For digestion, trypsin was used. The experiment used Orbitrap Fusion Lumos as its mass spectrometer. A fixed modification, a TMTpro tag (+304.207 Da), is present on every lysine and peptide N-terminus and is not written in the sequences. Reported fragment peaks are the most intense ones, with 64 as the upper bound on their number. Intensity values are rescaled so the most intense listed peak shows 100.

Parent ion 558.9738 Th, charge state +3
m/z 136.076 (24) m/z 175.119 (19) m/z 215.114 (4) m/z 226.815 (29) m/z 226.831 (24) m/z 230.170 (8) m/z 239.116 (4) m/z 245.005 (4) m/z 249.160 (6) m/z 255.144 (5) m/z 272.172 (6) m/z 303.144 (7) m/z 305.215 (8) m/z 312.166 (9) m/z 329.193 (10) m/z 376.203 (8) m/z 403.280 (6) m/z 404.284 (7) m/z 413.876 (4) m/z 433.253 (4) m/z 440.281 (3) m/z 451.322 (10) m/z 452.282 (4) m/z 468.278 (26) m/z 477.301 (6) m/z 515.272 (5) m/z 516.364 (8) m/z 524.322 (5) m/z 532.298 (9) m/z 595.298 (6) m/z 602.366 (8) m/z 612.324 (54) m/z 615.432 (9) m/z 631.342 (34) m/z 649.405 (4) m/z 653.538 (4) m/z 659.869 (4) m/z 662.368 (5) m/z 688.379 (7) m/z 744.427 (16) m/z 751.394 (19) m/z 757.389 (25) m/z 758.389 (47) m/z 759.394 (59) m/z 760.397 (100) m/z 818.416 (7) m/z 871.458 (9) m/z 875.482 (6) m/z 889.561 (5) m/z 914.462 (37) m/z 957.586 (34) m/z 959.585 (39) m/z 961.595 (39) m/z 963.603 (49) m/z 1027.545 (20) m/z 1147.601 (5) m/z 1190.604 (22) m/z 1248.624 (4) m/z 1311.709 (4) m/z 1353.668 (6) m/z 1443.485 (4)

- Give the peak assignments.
  m/z 136.076: imm(Y)
m/z 175.119: y1+
m/z 255.144: y2-NH3+
m/z 272.172: y2+
m/z 305.215: tag ion
m/z 312.166: y3-NH3+
m/z 329.193: y3+
m/z 376.203: y6-NH3++
m/z 433.253: int. IYR
m/z 440.281: a1+
m/z 468.278: b1+
m/z 515.272: y4+
m/z 532.298: b5++
m/z 595.298: y5-NH3+
m/z 612.324: y5+
m/z 631.342: b2+
m/z 744.427: b3+
m/z 751.394: y6-NH3+
m/z 914.462: y7-NH3+
m/z 1027.545: y8-NH3+
m/z 1190.604: y9-NH3+

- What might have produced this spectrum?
  YYIYRPWGPR - near certain, 99%